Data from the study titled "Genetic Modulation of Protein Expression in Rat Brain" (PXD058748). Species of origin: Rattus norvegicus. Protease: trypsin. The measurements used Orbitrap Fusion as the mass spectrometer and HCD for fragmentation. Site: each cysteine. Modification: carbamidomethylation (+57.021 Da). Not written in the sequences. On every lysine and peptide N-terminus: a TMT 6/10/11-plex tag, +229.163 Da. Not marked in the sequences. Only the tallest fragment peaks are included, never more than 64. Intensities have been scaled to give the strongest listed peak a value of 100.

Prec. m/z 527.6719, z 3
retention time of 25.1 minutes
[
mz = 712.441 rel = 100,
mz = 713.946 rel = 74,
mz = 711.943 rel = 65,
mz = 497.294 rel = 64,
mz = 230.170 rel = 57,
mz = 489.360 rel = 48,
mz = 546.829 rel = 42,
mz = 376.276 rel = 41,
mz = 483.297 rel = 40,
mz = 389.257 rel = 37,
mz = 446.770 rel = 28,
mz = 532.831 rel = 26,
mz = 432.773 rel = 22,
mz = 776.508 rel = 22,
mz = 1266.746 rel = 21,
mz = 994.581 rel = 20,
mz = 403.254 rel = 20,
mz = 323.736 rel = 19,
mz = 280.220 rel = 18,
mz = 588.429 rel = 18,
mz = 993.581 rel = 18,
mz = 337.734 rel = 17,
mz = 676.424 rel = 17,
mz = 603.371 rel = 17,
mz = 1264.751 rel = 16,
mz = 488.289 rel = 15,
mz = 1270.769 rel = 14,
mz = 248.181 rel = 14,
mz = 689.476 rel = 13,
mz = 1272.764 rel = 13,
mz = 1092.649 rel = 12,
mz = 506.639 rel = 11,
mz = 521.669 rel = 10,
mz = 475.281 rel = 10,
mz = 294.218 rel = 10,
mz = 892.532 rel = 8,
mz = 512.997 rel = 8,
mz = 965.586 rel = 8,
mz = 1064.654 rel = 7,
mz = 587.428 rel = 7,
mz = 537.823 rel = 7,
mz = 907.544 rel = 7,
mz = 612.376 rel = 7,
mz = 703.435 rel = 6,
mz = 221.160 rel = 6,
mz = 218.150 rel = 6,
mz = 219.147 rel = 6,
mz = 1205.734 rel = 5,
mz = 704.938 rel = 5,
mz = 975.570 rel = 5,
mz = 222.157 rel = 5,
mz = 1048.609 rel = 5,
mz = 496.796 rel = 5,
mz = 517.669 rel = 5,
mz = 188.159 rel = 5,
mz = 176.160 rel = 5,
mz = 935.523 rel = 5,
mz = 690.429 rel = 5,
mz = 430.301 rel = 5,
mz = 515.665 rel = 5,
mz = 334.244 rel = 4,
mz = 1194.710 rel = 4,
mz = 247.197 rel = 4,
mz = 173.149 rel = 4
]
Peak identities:
- 376.276: y1
- 489.360: y2
- 588.429: y3
- 689.476: y4
- 776.508: y5
- 907.544: y6
- 994.581: y7
- 587.428: b1
- 294.218: b1++
- 337.734: b2++
- 403.254: b3++
- 892.532: b4
- 446.770: b4++
- 993.581: b5
- 497.294: b5++
- 1092.649: b6
- 546.829: b6++
- 1205.734: b7
- 603.371: b7++
- 975.570: b5-H2O
- 488.289: b5-H2O++
- 537.823: b6-H2O++
- 965.586: a5
- 1064.654: a6
- 521.669: parent-H2O+++
- 230.170: whole tag
Candidate sequences:
- KSMSTVIK [0.50]
- KSMSTVLK [0.50]
Measured neutral mass: 1579.994 Da